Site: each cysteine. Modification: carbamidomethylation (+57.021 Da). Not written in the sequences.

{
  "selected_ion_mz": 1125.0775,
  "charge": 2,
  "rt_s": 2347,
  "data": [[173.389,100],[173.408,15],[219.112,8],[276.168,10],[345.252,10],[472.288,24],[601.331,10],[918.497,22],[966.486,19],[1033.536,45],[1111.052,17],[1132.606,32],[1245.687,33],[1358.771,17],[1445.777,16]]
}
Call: GLSEAQAM(ox)SLIVN(deam)GFIEPVTR
Match probability: 90%
Formula: C98H161N25O33S; Precursor error: -0.2 ppm; Matched intensity: 51%; Source protein: FeS cluster assembly protein SufB (sufB, A0A0D8FY05); Residues: 423-443; Species: Ferrimicrobium acidiphilum
Peak assignments: y2 = 276.168 | y4 = 472.288 | y5 = 601.331 | y8 = 918.497 | y9 = 1033.536 | y10 = 1132.606 | y11 = 1245.687 | y12 = 1358.771

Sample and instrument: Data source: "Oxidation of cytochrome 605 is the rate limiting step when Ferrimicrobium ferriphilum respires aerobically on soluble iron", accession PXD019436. The sample was sourced from Ferrimicrobium acidiphilum DSM 19497. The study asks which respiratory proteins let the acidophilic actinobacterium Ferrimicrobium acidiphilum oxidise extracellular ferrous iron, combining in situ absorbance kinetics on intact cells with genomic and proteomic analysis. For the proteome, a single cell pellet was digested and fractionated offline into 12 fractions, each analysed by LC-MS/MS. Recorded for this sample: run type: fraction series; strain: DSM 19497; material: cells; fraction: basic reverse phase fraction 10. Protein digestion was performed with trypsin. The mass spectrometer used was Orbitrap Fusion, with HCD as the fragmentation method.